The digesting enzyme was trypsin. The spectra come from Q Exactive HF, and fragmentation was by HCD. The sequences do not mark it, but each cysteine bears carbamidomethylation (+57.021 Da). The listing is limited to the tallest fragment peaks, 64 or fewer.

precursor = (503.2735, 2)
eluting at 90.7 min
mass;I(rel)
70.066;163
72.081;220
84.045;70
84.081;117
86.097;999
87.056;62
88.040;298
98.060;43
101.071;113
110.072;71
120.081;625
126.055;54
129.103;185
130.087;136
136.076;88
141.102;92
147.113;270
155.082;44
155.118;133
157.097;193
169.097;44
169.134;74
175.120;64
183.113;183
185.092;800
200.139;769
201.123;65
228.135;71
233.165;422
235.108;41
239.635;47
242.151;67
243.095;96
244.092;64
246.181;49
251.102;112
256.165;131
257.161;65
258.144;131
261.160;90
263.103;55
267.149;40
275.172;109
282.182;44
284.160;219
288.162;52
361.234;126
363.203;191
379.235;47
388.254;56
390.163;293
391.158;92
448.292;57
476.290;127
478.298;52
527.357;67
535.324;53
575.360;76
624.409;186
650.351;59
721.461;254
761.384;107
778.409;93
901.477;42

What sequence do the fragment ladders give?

The precursor has m/z 503.2735 and charge 2+, which gives a neutral mass of 1004.532 Da.

y ions read from the C-terminal end; the starting point is water plus a proton (19.018):
y1 147.113: +128.095 = K
y2 275.172: +128.059 = Q
y3 388.254: +113.082 = L/I
y4 535.324: +147.070 = F
y5 650.351: +115.027 = D
y6 778.409: +128.058 = Q
Subtracting the last y ion from MH+: 227.13 = possibly A + R, or L/I + N, or Q + V (order not shown)

These steps get as far as {227.13}QDFLQK, leaving the gaps open. Any L could be I.

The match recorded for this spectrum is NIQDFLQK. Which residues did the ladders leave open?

Gap 227.13 -> NI (227.127)
The peptide's calculated mass is 1004.529 Da.

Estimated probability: 0.99
Interpreted peaks: 147.113 -> y1; 275.172 -> y2; 388.254 -> y3; 535.324 -> y4; 650.351 -> y5; 778.409 -> y6; 228.135 -> b2; 129.103 -> y1-18; 130.087 -> y1-17; 257.161 -> y2-18; 258.144 -> y2-17; 761.384 -> y6-17; 87.056 -> a1; 200.139 -> a2; 391.158 -> internal-QDF; 84.045 -> Q-17 immonium; 84.081 -> K-17 immonium; 86.097 -> L/I immonium; 88.040 -> D immonium; 101.071 -> Q immonium; 120.081 -> F immonium